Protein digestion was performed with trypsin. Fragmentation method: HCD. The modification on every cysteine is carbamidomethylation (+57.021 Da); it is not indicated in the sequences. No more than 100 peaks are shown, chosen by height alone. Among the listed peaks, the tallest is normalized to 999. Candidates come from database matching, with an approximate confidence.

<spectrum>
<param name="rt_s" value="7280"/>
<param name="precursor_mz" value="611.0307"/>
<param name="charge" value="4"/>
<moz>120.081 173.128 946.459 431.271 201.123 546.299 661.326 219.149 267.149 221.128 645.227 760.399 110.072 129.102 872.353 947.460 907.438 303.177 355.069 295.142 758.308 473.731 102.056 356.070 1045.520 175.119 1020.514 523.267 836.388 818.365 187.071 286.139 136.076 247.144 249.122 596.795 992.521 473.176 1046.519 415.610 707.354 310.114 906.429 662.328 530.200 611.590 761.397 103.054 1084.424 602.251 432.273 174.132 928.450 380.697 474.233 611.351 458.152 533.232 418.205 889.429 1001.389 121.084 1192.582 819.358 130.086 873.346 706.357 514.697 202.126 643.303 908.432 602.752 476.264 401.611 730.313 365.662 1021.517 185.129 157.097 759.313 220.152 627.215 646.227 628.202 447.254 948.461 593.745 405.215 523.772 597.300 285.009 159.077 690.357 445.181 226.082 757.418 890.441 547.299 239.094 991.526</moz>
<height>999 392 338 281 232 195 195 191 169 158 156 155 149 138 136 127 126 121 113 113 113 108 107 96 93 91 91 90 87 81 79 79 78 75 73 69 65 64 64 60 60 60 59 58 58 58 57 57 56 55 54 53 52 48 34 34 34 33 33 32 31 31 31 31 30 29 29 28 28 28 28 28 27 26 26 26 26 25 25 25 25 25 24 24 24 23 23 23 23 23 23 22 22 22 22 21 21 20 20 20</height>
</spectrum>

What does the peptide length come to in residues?
Residues: 22.

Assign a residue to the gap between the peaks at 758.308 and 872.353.
Between the peaks lies a gap of 114.045, matching asparagine (N), for which the residue mass is 114.043.

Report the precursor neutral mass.
2440.094 Da. Working: subtract the proton mass 1.00728 from the m/z, then multiply by 4.

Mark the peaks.
- y4, 431.271
- y5, 546.299
- y6, 661.326
- y7, 760.399
- y7^2, 380.697
- y8, 889.429
- y9, 946.459
- y9^2, 473.731
- y10, 1045.520
- y10^2, 523.267
- y11, 1192.582
- y11^2, 596.795
- b4, 473.176
- b5, 530.200
- b6, 645.227
- b7, 758.308
- b8, 872.353
- b9, 1001.389
- y1-H2O, 129.102
- y1-NH3, 130.086
- y6-H2O, 643.303
- y9-H2O, 928.450
- b6-H2O, 627.215
- b6-NH3, 628.202
- b10-H2O, 1084.424
- a4, 445.181
- a7, 730.313
- VG internal, 157.097
- GE-CO internal, 159.077
- GE internal, 187.071
- FV-CO internal, 219.149
- TF-CO internal, 221.128
- FV internal, 247.144
- TF internal, 249.122
- FF-CO internal, 267.149
- GDL internal, 286.139
- FF internal, 295.142
- HGD internal, 310.114
- imm E, 102.056
- imm H, 110.072
- imm F, 120.081
- imm Y, 136.076
- imm F 13C, 121.084
- FV-CO internal 13C, 220.152
- y4 13C, 432.273
- y9^2 13C, 474.233
- y10^2 13C, 523.772
- y5 13C, 547.299
- y11^2 13C, 597.300
- b6 13C, 646.227
- y6 13C, 662.328
- b7 13C, 759.313
- y7 13C, 761.397
- y9 13C, 947.460
- y9 13C2, 948.461
- y10 13C, 1046.519

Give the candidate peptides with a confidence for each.
N(deam)GYHGDLNETFFVGEVDDGARK [very strong, 98%]

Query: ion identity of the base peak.
m/z 120.081 = imm F; the immonium ion of phenylalanine.

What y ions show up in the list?
y4, y5, y6, y7, y8, y9, y10 and y11.

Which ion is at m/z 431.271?
The peak at m/z 431.271 belongs to y4, i.e. the last 4 residues (GARK), charge 1+.

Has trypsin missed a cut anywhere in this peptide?
Cleavage did not occur after R21; the total is 1.